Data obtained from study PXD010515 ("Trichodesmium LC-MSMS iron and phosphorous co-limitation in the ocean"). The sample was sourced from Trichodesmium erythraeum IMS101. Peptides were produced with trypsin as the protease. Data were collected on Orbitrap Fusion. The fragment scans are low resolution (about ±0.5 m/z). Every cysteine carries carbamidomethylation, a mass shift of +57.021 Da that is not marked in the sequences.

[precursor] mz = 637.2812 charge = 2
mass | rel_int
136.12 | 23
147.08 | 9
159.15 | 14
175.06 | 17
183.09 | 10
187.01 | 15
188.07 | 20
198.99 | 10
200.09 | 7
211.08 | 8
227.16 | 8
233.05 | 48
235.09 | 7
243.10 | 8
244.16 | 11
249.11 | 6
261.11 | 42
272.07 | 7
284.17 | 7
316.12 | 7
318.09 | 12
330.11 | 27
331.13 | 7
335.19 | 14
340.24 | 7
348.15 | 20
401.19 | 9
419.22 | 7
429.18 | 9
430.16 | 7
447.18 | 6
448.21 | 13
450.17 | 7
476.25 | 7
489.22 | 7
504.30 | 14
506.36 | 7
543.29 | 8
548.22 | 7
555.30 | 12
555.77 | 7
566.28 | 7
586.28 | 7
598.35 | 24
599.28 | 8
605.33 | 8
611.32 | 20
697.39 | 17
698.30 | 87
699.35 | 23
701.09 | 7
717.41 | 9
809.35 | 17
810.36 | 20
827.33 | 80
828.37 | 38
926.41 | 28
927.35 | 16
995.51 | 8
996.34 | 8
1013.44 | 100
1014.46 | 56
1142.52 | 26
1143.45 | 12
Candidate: MESVESYICR
Conf.: firm
PTMs: only the fixed ones
Molecular formula: C52H84N14O19S2
Theoretical neutral mass: 1272.5479 Da
Precursor mass error: -0.0 ppm
Intensity explained: 70%
Backbone bonds with an ion: 9 of 9
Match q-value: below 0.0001
Organism: Trichodesmium erythraeum
Residues the ladder does not order: none
Peaks accounted for: y8 1013.44 | y5 698.30 | y6 827.33 | y8 isotope 1014.46 | a2 233.05 | b2 261.11 | y6 isotope 828.37 | y7 926.41 | b3-H2O 330.11 | y9 1142.52 | y5 isotope 699.35 | imm(Y) 136.12 | y4 611.32 | b3 348.15 | y6-NH3 810.36 | y6-H2O 809.35 | y1 175.06 | y7 isotope 927.35 | y2 335.19 | y3 448.21 | y2-NH3 318.09 | y9 isotope 1143.45 | b4-H2O 429.18 | y8-NH3 996.34 | b2-H2O 243.10 | y8-H2O 995.51 | a4 419.22 | a5 548.22 | b4 447.18